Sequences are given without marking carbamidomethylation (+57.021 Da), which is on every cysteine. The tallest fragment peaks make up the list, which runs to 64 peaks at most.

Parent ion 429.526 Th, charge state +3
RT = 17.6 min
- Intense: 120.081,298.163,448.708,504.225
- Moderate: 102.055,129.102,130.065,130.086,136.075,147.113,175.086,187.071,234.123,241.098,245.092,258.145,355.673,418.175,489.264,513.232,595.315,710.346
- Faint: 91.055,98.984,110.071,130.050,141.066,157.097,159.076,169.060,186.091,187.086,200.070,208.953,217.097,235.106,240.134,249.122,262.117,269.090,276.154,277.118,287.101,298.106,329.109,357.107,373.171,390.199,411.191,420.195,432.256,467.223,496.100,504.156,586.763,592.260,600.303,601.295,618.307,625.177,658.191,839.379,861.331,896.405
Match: NFEGEDYREK 99%
PTMs: none
Elemental formula: C55H79N15O21
Monoisotopic mass: 1285.5575 Da
Bond coverage: 9 of 9
Protein: SWI/SNF-related matrix-associated actin-dependent regulator of chromatin subfamily A member 5 (SMARCA5, O60264)
Protein positions: 713-722
Organism: Homo sapiens
Observed mass: 1285.556 Da
Stretches of unproven order: none
Matched peaks:
102.06 E immonium
120.08 F immonium
129.10 y(1)-H2O
130.09 y(1)-NH3
136.08 Y immonium
147.11 y(1)
159.08 int EG-CO
169.06 int EG-H2O
187.07 int EG
234.12 a(2)
245.09 b(2)-NH3
249.12 int FE-CO
258.15 y(2)-H2O
262.12 b(2)
276.15 y(2)
277.12 int FE
298.16 y(4)(2+)
355.67 y(5)(2+)
411.19 y(6)-H2O(2+)
420.20 y(6)(2+)
432.26 y(3)
448.71 y(7)(2+)
504.23 y(8)-H2O(2+)
513.23 y(8)(2+)
586.76 y(9)(2+)
595.32 y(4)
710.35 y(5)
839.38 y(6)
896.41 y(7)

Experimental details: Species: Homo sapiens. Conditions of this sample: strain: K562; treatment: none (nuclear proteome); extract: nuclear extract, FASP digest; method: label-free, SAX fractionation; fraction: SAX pH 6. The fragmentation method was HCD.